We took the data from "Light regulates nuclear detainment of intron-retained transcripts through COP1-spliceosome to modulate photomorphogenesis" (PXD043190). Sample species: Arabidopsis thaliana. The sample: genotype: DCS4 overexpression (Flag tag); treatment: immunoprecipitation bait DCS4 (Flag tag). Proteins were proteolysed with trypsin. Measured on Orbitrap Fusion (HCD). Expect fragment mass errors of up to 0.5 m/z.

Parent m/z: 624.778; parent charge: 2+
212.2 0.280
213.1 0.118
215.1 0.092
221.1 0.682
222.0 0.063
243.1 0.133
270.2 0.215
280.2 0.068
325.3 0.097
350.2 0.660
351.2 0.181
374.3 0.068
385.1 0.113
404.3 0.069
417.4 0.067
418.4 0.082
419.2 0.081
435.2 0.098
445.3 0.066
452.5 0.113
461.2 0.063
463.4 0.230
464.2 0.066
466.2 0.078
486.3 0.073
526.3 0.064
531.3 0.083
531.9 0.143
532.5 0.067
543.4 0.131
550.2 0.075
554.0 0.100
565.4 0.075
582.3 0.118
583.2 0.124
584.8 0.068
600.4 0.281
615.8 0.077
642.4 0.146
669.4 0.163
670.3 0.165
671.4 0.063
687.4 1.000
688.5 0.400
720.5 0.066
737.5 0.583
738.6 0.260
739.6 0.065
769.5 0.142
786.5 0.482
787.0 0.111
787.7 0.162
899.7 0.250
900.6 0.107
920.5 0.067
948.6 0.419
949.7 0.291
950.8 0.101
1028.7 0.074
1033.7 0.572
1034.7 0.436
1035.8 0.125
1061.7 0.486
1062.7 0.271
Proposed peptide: GYELVSGGTDNH, probability 99%
Modified residues: none; Formula: C52H77N15O21; Monoisotopic mass: 1247.5418 Da; Share of listed intensity explained: 49%; Cleavages seen: 9 of 11; Neutral mass: 1247.541 Da; Cleavage: one end was not made by the enzyme
Fragment annotation: 221.1 is b2; 270.2 is y2; 350.2 is b3; 351.2 is b3 M+1; 385.1 is y3; 435.2 is a4; 445.3 is b4-18; 463.4 is b4; 464.2 is b4 M+1; 486.3 is y4; 526.3 is y5-17; 543.4 is y5; 582.3 is y6-18; 583.2 is y6-17; 600.4 is y6; 615.8 is parent-18^2; 669.4 is y7-18; 670.3 is y7-17; 671.4 is y7-17 M+1; 687.4 is y7; 688.5 is y7 M+1; 769.5 is y8-17; 786.5 is y8; 899.7 is y9; 900.6 is y9 M+1; 1028.7 is y10